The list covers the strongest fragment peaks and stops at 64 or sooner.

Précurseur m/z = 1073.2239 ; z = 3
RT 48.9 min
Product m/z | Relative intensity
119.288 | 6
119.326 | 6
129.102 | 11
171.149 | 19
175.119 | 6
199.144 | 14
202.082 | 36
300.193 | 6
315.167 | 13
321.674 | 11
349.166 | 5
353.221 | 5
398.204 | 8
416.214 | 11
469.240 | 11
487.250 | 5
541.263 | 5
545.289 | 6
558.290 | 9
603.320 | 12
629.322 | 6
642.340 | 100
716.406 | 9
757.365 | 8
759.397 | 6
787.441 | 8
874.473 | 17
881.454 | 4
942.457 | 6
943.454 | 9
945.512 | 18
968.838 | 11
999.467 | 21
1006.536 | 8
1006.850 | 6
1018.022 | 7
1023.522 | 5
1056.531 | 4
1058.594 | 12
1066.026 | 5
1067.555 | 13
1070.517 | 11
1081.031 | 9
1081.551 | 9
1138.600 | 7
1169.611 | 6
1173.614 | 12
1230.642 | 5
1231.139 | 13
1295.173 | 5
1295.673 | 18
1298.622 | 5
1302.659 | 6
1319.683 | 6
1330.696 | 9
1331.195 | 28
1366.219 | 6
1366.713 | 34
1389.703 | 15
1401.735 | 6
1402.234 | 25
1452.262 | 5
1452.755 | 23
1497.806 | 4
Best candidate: SNITAAAENAIKSWATAKSEDLASAIAQSAAR 99%
Molecular formula: C136H225N41O49
Calculated monoisotopic mass: 3216.6375 Da
Matched intensity: 45%
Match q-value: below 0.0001
Protein: Peptidase M16 domain protein (Amuc_0576, B2UPD6)
Position in protein: 366-397
Organism: Akkermansia muciniphila
Observed mass: 3216.650 Da
Residues whose order the peaks leave open: S1-N2, N9-A10, K12-A17, A27-A31
Labelled peaks: 175.119 (y1) | 202.082 (b2) | 315.167 (b3) | 398.204 (b4-H2O) | 416.214 (b4) | 469.240 (b5-H2O) | 487.250 (b5) | 541.263 (b6-NH3) | 558.290 (b6) | 603.320 (y6) | 629.322 (b7) | 716.406 (y7) | 759.397 (y15^2) | 787.441 (y8) | 874.473 (y9) | 943.454 (b10) | 945.512 (y10) | 1056.531 (b11) | 1058.594 (y11) | 1067.555 (precursor-NH3^3) | 1081.551 (y21^2) | 1173.614 (y12) | 1230.642 (y24^2) | 1231.139 (y24^2 13C) | 1295.173 (y25^2) | 1302.659 (y13) | 1330.696 (y26^2) | 1331.195 (y26^2 13C) | 1366.219 (y27^2) | 1389.703 (y14) | 1401.735 (y28^2) | 1452.262 (y29^2)

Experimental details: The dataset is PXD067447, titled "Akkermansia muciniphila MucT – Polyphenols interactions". Sample organism: Akkermansia muciniphila ATCC BAA-835. Sample conditions: strain: MucT (ATCC BAA-835); material: cells; medium: basal medium; treatment: vehicle control; time: 12 h. Enzyme used for proteolysis: trypsin. Fragment spectra were generated by HCD and measured on Orbitrap Exploris 480.